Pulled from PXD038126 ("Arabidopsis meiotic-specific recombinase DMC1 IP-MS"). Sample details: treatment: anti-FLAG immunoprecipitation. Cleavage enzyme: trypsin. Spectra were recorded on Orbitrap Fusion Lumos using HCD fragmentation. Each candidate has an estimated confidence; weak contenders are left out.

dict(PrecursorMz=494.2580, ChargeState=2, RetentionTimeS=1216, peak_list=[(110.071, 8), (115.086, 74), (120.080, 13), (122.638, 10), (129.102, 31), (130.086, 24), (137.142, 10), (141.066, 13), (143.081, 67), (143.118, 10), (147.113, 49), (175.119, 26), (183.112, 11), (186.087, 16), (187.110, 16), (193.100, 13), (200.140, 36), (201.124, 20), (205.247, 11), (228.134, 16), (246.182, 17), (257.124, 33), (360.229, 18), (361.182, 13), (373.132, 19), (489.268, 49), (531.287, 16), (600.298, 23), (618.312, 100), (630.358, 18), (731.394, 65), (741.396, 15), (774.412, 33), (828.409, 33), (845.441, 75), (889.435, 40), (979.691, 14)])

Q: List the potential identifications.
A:
#1 AANLEENVK, probability 99%

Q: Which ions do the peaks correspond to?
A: 147.113 = y1, 246.182 = y2, 360.229 = y3, 489.268 = y4, 618.312 = y5, 731.394 = y6, 845.441 = y7, 143.081 = b2, 257.124 = b3, 129.102 = y1-H2O, 130.086 = y1-NH3, 600.298 = y5-H2O, 828.409 = y7-NH3, 115.086 = a2, 186.087 = int AN, 200.140 = int NL-CO, 228.134 = int NL

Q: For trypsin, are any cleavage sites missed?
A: No missed cleavages.

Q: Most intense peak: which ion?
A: The peak at m/z 618.312 belongs to y5, i.e. the last 5 residues (EENVK), charge 1+.

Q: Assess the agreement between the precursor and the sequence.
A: A theoretical m/z of 494.2589 puts the error at -1.8 ppm.

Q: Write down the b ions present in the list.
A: b2 and b3.